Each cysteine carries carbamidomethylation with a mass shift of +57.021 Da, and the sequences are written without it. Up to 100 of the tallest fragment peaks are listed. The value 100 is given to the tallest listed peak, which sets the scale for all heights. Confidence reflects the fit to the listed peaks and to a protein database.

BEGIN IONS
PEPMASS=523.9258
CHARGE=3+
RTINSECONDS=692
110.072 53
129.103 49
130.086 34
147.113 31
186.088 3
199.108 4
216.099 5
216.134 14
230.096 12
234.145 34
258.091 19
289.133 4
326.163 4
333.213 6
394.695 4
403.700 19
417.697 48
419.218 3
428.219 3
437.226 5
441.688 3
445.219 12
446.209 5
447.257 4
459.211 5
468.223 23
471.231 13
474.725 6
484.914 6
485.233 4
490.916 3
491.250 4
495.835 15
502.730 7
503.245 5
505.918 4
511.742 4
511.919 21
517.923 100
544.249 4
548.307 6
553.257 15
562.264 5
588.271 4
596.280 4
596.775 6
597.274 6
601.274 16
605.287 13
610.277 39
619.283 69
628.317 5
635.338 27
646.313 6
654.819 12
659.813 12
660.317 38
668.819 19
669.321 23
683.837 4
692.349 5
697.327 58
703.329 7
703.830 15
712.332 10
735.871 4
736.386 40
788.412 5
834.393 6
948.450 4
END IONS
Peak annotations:
110.072 → immonium H
129.103 → y1-H2O+
130.086 → y1-NH3+
147.113 → y1+
216.099 → int SQ
216.134 → y2-H2O+
234.145 → y2+
333.213 → y3+
417.697 → b7++
419.218 → y11+++
428.219 → y8-H2O++
437.226 → y8++
447.257 → y4+
459.211 → b8-H2O++
468.223 → b8++
471.231 → b4+
490.916 → y13+++
491.250 → y13+++ 13C
502.730 → b9-H2O++
511.742 → b9++
517.923 → precursor-H2O+++
548.307 → y5+
553.257 → b10-H2O++
562.264 → b10++
610.277 → b11-H2O++
619.283 → b11++
628.317 → y11++
635.338 → y6+
659.813 → b12-H2O++
668.819 → b12++
669.321 → b12++ 13C
683.837 → y12-NH3++
692.349 → y12++
697.327 → b6+
703.329 → b13-H2O++
712.332 → b13++
735.871 → y13++
736.386 → y7+
834.393 → b7+
Peptide: [+42.0106]-GSQRPEHTSTNVSK (prob. 0.99)
Modified residues: acetylation on the N-terminus | Chemical formula: C63H104N22O25 | Calculated mass: 1568.7543 Da | Precursor mass error: +0.8 ppm | Backbone bonds with an ion: 12 of 13 | From protein: Cyclin-L1 (NEZAVI_LOCUS15753, A0A9P0HU05) | Protein positions: 2-15 | Species: Nezara viridula | Observed mass: 1568.756 Da | Order taken from the database: P5-E6

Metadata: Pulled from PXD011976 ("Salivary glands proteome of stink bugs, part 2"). Organism: Nezara viridula. Cleavage enzyme: trypsin. Mass spectrometer used: Q Exactive Plus.